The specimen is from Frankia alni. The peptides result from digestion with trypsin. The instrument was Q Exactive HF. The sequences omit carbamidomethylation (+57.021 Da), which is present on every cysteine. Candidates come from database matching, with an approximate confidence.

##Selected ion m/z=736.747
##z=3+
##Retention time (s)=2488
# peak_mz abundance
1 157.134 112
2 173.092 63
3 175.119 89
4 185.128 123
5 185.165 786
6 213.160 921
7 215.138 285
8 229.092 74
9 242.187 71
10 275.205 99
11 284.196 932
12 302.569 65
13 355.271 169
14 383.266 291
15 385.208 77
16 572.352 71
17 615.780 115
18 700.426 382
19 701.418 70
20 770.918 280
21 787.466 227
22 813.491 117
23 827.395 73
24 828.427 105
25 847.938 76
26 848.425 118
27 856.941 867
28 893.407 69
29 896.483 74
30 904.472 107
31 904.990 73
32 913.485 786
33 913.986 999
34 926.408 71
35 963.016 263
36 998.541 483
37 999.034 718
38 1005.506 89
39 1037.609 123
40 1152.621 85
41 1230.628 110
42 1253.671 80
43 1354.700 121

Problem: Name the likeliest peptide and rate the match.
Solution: VLAVLGDSVTTDHISPAGSIKK
Certainty: 99%

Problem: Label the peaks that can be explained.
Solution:
- internal LA-CO, 157.134
- internal LA, 185.128
- a2, 185.165
- b2, 213.160
- internal IK, 242.187
- y2, 275.205
- b3, 284.196
- a4, 355.271
- b4, 383.266
- internal VLGD, 385.208
- y7, 700.426
- y15^2, 770.918
- y8, 787.466
- y16^2, 828.427
- y17-H2O^2, 847.938
- y17-NH3^2, 848.425
- y17^2, 856.941
- y18-H2O^2, 904.472
- y18^2, 913.485
- y18^2 isotope, 913.986
- y19^2, 963.016
- y20^2, 998.541
- y20^2 isotope, 999.034
- y10, 1037.609
- y11, 1152.621
- y12, 1253.671